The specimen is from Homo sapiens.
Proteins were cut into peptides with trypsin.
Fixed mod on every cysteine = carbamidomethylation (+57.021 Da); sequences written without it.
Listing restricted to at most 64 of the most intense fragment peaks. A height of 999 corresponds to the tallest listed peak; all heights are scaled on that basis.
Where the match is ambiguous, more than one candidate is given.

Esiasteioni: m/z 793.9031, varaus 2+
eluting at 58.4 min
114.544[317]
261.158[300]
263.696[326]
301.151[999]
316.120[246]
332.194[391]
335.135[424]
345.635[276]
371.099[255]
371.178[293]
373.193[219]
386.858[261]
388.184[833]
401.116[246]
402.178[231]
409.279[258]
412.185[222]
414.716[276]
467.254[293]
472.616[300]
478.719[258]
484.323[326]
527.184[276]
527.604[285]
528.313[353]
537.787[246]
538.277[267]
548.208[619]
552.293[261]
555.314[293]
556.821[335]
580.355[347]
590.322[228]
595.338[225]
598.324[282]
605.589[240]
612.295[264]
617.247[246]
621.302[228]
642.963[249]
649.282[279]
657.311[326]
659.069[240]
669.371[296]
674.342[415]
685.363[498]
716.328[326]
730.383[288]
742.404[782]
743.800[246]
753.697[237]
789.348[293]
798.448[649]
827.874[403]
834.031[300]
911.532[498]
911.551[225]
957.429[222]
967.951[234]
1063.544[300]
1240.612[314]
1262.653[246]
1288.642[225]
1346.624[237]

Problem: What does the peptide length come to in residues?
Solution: Peptide length = 14 residues.

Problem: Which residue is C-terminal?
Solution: Asparagine, i.e. N.

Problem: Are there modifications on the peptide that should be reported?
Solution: None to report.

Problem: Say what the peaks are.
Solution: 301.151 = y3 | 388.184 = y4 | 548.208 = y5 | 789.348 = y7 | 261.158 = b2 | 332.194 = b3 | 685.363 = b6 | 798.448 = b7 | 911.532 = b8 | 402.178 = int LQC

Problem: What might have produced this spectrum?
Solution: LFAPQQILQCSPAN
Conf.: very strong
Other contenders: none